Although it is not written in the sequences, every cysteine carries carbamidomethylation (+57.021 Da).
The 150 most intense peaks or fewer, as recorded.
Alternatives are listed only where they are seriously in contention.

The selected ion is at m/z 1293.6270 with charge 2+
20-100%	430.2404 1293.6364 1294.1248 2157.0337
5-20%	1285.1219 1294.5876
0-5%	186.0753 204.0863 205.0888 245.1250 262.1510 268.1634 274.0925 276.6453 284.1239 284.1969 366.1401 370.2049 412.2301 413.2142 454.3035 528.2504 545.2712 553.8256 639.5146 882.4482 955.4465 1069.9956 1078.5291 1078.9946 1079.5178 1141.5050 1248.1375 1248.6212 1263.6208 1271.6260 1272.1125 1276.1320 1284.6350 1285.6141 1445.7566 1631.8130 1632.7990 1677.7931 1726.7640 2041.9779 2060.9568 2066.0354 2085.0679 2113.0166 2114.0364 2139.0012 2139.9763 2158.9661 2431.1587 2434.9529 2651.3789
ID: GLLFPVCTPLPVEGELCHDPASR with a sodium ion in place of a proton (+21.982 Da); the site is not settled
ID confidence: 40%
Observed mass: 2585.239 Da
Marked peaks:
245.1250  y2-NH3
262.1510  y2
284.1239  internal-DPA
284.1969  b3
412.2301  y4-H2O
413.2142  y4-NH3
430.2404  y4
528.2504  y5-NH3
545.2712  y5
955.4465  y8
1069.9956  b19-H2O 2+
1078.9946  b19 2+
1141.5050  y10
1284.6350  prec-H2O 2+
1285.1219  prec-NH3 2+
1285.6141  prec-NH3 2+ isotope
1445.7566  b13
1631.8130  b15
2041.9779  b18
2139.0012  b19-H2O
2157.0337  b19

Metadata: The sample originates from Homo sapiens. Experimental condition: material: cerebrospinal fluid. The peptides come from proteins digested with trypsin. Note that the instrument was Q Exactive. These are deconvoluted peaks, so an ion of higher charge, the precursor included, can appear at its 1+ m/z.